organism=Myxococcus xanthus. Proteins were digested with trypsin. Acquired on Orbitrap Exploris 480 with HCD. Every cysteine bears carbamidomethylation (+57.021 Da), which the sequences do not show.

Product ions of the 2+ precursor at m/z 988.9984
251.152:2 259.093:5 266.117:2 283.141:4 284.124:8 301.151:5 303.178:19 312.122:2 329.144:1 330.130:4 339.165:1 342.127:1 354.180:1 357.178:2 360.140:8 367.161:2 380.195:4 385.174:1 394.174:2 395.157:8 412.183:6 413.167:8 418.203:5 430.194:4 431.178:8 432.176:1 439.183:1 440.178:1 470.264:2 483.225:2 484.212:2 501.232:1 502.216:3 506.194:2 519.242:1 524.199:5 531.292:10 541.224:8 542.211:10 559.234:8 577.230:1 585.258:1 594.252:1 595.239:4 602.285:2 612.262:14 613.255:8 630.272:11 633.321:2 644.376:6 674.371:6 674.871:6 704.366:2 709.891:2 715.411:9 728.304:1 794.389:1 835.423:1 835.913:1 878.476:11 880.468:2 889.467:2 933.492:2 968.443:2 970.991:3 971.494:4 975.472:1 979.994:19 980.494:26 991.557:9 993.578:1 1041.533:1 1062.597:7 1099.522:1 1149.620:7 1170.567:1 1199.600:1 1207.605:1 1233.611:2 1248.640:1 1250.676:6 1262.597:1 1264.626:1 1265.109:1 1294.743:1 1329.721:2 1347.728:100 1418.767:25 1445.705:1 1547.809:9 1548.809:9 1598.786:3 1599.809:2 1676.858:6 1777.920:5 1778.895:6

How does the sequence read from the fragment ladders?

Precursor (2+) at m/z 988.9984: neutral mass 1975.982 Da.

The y series is read from the C-terminus and starts from water plus a proton (19.018):
y? 303.178: +284.160 = a gap that could be Q + R
y? 418.203: +115.025 = D
y? 531.292: +113.089 = L/I
y? 644.376: +113.084 = L/I
y? 715.411: +71.035 = A
y? 878.476: +163.065 = Y
y? 991.557: +113.081 = L/I
y? 1062.597: +71.040 = A
y? 1149.620: +87.023 = S
y? 1250.676: +101.056 = T
y? 1347.728: +97.052 = P
y? 1418.767: +71.039 = A
y? 1547.809: +129.042 = E
y? 1676.858: +129.049 = E
y? 1777.920: +101.062 = T
The last y ion falls 199.07 short of MH+, which corresponds to an open gap

b series from the N-terminal end, starting value H+ (1.007):
b? 301.151: +300.144 = an open gap
b? 430.194: +129.043 = E
b? 559.234: +129.040 = E
b? 630.272: +71.038 = A
b? 1099.522: +469.250 = an open gap
b? 1262.597: +163.075 = Y

Result: [199.07 Da]TEEAPTSALYALLD[284.160 Da], incomplete where a mass is shown. Any L could be I.

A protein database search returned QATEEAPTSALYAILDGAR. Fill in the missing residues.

Gap 199.07 -> QA (199.096)
Gap 284.160 -> GAR (284.160)
The whole peptide comes to 1975.985 Da, against 1975.982 measured.

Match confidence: near certain, 99%
Explained peaks:
1347.728  y13
980.494  precursor-NH3++
1418.767  y14
303.178  y3
979.994  precursor-H2O++
612.262  b6-H2O
878.476  y8
630.272  b6
531.292  y5
542.211  b5-NH3
715.411  y7
991.557  y9
1548.809  y15 isotope
1547.809  y15
413.167  b4-NH3
431.178  int(ATEE)
284.124  b3-NH3
541.224  b5-H2O
613.255  b6-NH3
360.140  int(TEE)
559.234  b5
1062.597  y10
1149.620  y11
1250.676  y12
1676.858  y16
674.871  y13++ isotope
412.183  b4-H2O
674.371  y13++
644.376  y6
1777.920  y17
301.151  b3
259.093  int(EE)
418.203  y4
430.194  b4
330.130  int(EEA)
283.141  b3-H2O
709.891  y14++
1329.721  y13-H2O
312.122  int(EEA-H2O)
470.264  int(PTSAL)
357.178  int(APTS)
968.443  b10-H2O
889.467  y17++
1262.597  b12
1099.522  b11